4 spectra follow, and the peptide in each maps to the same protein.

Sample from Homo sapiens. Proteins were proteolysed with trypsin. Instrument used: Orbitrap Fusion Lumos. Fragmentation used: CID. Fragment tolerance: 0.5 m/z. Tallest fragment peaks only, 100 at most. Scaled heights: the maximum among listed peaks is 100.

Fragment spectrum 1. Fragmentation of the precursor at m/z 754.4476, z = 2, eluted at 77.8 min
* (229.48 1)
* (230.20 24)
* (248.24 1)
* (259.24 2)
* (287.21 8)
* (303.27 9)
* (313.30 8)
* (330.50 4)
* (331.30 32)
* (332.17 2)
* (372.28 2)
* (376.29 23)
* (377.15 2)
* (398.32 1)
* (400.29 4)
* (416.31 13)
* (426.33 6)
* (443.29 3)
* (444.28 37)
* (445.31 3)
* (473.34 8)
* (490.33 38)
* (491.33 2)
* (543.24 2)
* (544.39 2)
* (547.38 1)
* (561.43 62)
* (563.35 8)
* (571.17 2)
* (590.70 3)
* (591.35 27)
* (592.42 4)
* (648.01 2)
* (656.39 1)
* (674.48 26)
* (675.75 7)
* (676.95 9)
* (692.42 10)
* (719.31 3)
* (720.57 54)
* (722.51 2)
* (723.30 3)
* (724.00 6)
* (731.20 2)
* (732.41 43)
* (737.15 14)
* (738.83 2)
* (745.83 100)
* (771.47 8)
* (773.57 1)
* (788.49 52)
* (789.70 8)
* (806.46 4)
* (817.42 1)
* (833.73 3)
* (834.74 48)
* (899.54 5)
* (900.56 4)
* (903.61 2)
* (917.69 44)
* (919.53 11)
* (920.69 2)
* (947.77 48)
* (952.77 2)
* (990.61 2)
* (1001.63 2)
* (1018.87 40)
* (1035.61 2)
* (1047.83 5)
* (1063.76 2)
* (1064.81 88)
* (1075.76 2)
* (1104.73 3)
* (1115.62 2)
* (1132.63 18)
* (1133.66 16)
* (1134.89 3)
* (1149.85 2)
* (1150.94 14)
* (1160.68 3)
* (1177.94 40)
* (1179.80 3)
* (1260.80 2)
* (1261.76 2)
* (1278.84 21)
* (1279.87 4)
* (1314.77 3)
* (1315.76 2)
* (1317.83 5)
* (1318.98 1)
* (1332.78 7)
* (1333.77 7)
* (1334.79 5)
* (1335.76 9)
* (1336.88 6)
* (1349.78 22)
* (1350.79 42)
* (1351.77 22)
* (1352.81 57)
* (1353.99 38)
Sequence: (tmt)-TIFENLANK(tmt) 0.99
Peak assignments: a1 303.27, b1 331.30, y1 376.29, y1+i 377.15, a2 416.31, b2-H2O 426.33, b2 444.28, b2+i 445.31, y2-NH3 473.34, y2 490.33, y2+i 491.33, y3-NH3 544.39, y3 561.43, a3 563.35, b3 591.35, b3+i 592.42, y4 674.48, a4 692.42, b4 720.57, p-H2O²⁺ 745.83, y5-NH3 771.47, y5 788.49, a5 806.46, b5 834.74, y6-H2O 899.54, y6 917.69, a6 919.53, b6 947.77, b7 1018.87, y7 1064.81, a8 1104.73, b8 1132.63, b8+i 1133.66, y8-NH3 1160.68, y8 1177.94

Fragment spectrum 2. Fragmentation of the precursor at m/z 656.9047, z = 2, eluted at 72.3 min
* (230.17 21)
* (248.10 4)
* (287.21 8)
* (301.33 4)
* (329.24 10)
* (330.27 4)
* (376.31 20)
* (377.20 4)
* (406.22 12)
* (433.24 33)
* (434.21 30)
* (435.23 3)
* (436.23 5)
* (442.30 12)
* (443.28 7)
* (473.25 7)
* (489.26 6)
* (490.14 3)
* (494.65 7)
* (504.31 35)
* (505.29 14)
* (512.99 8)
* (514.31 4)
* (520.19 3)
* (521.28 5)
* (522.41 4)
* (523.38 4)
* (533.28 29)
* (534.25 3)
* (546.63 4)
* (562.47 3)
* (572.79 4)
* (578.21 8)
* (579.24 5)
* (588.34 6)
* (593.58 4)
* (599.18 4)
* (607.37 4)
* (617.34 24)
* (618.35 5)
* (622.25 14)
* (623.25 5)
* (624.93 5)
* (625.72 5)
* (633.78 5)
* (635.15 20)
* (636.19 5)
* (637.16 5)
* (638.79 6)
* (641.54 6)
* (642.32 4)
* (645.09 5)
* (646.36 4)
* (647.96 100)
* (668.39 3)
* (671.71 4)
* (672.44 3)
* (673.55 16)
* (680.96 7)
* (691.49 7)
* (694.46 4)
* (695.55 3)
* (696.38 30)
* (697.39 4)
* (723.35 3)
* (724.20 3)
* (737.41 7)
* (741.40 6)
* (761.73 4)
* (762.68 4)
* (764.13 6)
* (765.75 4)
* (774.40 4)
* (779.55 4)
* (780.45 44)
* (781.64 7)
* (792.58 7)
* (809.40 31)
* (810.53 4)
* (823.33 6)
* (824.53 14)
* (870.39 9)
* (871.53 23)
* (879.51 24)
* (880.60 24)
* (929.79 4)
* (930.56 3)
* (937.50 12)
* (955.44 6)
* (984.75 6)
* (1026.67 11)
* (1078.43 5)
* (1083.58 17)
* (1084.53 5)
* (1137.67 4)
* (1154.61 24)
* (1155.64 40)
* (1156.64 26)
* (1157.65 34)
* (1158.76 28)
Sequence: (tmt)-GFVYIAGK(tmt) 0.99
Peak assignments: b1 287.21, y1 376.31, y1+i 377.20, a2 406.22, y2 433.24, y3 504.31, b3 533.28, b3+i 534.25, y4 617.34, y4+i 618.35, p-H2O²⁺ 647.96, a4 668.39, b4 696.38, b4+i 697.39, y5 780.45, y5+i 781.64, b5 809.40, b5+i 810.53, y6 879.51, b7 937.50, y7 1026.67

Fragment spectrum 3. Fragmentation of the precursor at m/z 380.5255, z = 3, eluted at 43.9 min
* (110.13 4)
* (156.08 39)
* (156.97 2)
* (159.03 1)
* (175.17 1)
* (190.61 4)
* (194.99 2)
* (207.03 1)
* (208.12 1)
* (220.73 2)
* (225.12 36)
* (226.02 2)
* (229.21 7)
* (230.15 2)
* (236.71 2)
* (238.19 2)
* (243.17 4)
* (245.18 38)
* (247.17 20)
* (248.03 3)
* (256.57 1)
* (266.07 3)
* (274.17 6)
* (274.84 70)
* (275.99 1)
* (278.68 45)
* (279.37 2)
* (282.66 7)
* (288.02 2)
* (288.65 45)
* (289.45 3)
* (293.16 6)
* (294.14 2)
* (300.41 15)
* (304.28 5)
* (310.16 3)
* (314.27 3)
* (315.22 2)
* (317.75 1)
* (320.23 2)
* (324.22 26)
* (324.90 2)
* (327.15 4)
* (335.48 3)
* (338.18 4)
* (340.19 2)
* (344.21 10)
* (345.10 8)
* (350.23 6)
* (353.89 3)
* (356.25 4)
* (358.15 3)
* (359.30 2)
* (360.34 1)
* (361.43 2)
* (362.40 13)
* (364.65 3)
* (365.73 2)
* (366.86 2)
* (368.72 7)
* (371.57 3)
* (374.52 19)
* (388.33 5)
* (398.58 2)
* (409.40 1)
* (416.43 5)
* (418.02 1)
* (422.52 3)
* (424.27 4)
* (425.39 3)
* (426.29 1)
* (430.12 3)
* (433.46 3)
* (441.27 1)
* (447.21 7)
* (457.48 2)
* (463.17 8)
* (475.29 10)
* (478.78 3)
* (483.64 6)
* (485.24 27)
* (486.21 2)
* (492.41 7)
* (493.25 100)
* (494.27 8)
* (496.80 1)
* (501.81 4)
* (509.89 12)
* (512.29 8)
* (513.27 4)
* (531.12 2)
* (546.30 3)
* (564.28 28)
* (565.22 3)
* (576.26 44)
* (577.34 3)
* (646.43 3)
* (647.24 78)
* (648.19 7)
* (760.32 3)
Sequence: (tmt)-WC(cam)ALSHH 0.99
Peak assignments: imm H 110.13, y1 156.08, y4²⁺ 247.17, y5²⁺ 282.66, b2²⁺ 288.65, y2 293.16, b3²⁺ 324.22, p-H2O³⁺ 374.52, y4 493.25, y4+i 494.27, y5 564.28, y5+i 565.22, b2 576.26, b2+i 577.34, b3 647.24, b3+i 648.19, b4 760.32

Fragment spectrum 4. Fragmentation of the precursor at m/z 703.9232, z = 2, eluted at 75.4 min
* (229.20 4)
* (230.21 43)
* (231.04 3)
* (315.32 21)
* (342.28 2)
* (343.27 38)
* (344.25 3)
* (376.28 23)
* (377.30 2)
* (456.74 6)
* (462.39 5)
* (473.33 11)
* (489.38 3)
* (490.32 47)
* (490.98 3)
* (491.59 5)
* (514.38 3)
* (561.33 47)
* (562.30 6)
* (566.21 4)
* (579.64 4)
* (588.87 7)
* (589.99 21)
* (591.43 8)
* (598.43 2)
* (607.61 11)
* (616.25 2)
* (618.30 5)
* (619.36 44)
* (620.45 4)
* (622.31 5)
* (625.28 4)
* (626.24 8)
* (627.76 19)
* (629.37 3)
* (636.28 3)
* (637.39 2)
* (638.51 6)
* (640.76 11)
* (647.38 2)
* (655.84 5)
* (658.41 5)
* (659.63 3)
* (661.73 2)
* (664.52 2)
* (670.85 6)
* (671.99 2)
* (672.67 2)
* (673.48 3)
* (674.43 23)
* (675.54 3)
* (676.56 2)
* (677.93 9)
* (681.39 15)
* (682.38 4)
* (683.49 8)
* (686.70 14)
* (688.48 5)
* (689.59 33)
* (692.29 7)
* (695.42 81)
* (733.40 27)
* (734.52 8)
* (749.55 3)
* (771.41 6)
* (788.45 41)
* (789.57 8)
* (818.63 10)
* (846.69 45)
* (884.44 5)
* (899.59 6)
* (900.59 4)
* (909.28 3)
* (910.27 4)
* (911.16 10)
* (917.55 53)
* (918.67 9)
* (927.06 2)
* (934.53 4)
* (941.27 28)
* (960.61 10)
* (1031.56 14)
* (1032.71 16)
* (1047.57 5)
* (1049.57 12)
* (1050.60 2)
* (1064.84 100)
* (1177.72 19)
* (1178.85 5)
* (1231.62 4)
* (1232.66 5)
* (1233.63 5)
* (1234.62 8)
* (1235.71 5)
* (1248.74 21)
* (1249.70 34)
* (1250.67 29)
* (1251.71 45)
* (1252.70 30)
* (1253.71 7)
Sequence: (tmt)-IFENLANK(tmt) 0.99
Peak assignments: a1 315.32, b1 343.27, y1 376.28, y1+i 377.30, a2 462.39, y2-NH3 or b2-NH3 473.33, y2 or b2 490.32, y3 561.33, y3+i 562.30, a3 591.43, b3 619.36, b3+i 620.45, y4 674.43, y4+i 675.54, b4 733.40, b4+i 734.52, y5 788.45, y5+i 789.57, b5 846.69, y6 917.55, y6+i 918.67, b7 1031.56, y7-NH3 1047.57, y7 1064.84

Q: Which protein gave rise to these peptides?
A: Serotransferrin (TF, P02787).

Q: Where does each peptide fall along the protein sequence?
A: TIFENLANK (228-236), IFENLANK (229-236), WCALSHH (363-369), GFVYIAGK (413-420).

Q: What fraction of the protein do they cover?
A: That is 24 of 698 residues, so 3%.